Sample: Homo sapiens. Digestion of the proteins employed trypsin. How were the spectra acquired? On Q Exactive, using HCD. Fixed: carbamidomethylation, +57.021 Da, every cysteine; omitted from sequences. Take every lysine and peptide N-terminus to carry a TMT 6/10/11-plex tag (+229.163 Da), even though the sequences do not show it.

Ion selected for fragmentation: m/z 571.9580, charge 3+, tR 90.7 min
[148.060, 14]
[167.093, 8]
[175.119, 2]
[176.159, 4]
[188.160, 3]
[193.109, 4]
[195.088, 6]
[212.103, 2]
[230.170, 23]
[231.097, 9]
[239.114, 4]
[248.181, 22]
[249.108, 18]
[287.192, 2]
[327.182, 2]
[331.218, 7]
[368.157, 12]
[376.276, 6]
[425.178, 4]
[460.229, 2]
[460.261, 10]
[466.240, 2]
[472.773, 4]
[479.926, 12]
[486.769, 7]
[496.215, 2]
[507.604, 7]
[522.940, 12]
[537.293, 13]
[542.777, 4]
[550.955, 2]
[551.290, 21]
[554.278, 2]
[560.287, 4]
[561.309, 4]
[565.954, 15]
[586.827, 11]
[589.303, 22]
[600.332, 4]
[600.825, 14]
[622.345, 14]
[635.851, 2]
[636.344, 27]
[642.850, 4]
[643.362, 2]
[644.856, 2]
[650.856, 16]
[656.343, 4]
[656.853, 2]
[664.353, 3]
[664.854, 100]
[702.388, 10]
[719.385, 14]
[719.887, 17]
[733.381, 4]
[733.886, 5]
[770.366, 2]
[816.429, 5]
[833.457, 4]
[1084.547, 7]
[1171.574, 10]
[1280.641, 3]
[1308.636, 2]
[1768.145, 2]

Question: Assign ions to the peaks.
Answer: 148.060 is y1, 167.093 is GH-CO internal, 195.088 is GH internal, 230.170 is whole tag, 231.097 is y2-H2O, 239.114 is HT internal, 249.108 is y2, 331.218 is b1, 368.157 is y3-H2O, 425.178 is y4-H2O, 460.261 is b2, 486.769 is b6^2+, 496.215 is y5-H2O, 542.777 is b7-NH3^2+, 551.290 is b7^2+, 554.278 is y10-H2O^2+, 561.309 is a3, 565.954 is p-H2O^3+, 589.303 is b3, 600.825 is b8^2+, 636.344 is b9^2+, 656.343 is b10-NH3^2+, 664.854 is b10^2+, 702.388 is b4, 733.381 is b11^2+, 733.886 is b11^2+ M+1, 816.429 is b5, 1084.547 is b7-NH3

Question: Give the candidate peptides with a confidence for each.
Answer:
1. TEELNREVAGHTE (prob. 99%)

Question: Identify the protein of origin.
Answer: Keratin, type I cytoskeletal 19 (KRT19, P08727), residues 275 to 287.

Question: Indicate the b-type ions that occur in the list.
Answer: b1, b2, b3, b4, b5, b6, b7, b8, b9, b10 and b11.